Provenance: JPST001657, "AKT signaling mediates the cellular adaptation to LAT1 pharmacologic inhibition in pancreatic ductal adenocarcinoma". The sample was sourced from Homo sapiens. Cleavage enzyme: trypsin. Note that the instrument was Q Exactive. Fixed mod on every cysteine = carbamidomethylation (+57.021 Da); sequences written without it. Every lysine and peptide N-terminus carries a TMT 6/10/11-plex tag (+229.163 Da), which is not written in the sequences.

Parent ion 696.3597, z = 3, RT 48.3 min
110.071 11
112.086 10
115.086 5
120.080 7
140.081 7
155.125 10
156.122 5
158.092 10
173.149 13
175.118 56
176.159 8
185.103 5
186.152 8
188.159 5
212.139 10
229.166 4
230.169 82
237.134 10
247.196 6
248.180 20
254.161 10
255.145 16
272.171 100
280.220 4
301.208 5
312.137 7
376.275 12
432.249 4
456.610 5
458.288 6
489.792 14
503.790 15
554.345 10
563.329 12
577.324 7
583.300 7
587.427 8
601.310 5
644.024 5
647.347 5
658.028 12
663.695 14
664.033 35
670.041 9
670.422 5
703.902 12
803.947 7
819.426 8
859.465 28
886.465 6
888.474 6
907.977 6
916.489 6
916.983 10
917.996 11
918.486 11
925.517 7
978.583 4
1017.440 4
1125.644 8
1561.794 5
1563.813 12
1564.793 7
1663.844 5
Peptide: KATSCFPRPMT[Phospho]PR, 99%
Modified residues: phosphorylation on T11
Formula: C82[13C]8H150N23[15N]2O25PS2
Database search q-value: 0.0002
From protein: Nuclear mitotic apparatus protein 1 (NUMA1, Q14980)
Measured neutral mass: 2086.057 Da
Order taken from the database: A2-C5, P7-R8, P9-T11
Ions assigned:
- 112.086: immonium R-NH3
- 120.080: immonium F
- 158.092: y1-NH3+
- 175.118: y1+
- 230.169: intact tag
- 254.161: y2-H2O+
- 255.145: y2-NH3+
- 272.171: y2+
- 503.790: b5++
- 577.324: b6++
- 583.300: y5-H3PO4+
- 587.427: b1+
- 663.695: precursor-H3PO4+++
- 703.902: b8++
- 859.465: b11-H3PO4++